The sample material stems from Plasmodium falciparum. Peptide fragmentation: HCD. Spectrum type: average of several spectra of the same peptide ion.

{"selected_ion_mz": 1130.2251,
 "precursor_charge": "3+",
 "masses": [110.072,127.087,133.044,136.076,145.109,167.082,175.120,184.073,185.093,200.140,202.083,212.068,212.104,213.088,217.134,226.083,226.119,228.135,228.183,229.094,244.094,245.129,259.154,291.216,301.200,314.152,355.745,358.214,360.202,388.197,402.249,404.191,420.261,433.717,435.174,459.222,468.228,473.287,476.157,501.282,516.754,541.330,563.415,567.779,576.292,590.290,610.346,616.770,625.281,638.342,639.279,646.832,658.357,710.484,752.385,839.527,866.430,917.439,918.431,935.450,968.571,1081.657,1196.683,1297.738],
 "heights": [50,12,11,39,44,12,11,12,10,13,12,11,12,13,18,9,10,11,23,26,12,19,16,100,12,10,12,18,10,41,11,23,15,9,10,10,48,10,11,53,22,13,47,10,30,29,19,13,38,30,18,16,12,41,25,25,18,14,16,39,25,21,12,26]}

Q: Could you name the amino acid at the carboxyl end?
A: Lysine (K).

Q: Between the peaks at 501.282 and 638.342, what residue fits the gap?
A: The gap equals 137.060 and corresponds to histidine (H), which has a residue mass of 137.059.

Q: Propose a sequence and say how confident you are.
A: (+144.10)-NELHNNS(+79.97)PFLIC(+57.02)SNNITDIEEFK(+144.10)K(+144.10) (high, 99%)

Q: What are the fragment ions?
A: 110.072 is imm(H), 133.044 is imm(C(cam)), 145.109 is intact tag, 184.073 is internal-SN-H2O, 200.140 is internal-NI-CO, 202.083 is internal-SN, 217.134 is internal-PF-CO, 228.135 is internal-NI, 229.094 is internal-NN, 245.129 is internal-PF, 259.154 is b1, 291.216 is y1, 355.745 is y3(2+), 358.214 is internal-PFL, 360.202 is a2, 388.197 is b2, 433.717 is b6(2+), 468.228 is b7-H3PO4(2+), 473.287 is a3, 476.157 is internal-C(+57.02)SNN, 501.282 is b3, 516.754 is b8-H3PO4(2+), 541.330 is y6(2+), 563.415 is y2, 590.290 is b9-H3PO4(2+), 610.346 is a4, 638.342 is b4, 639.279 is b9(2+), 646.832 is b10-H3PO4(2+), 710.484 is y3, 752.385 is b5, 839.527 is y4, 866.430 is b6, 935.450 is b7-H3PO4, 968.571 is y5, 1081.657 is y6, 1196.683 is y7, 1297.738 is y8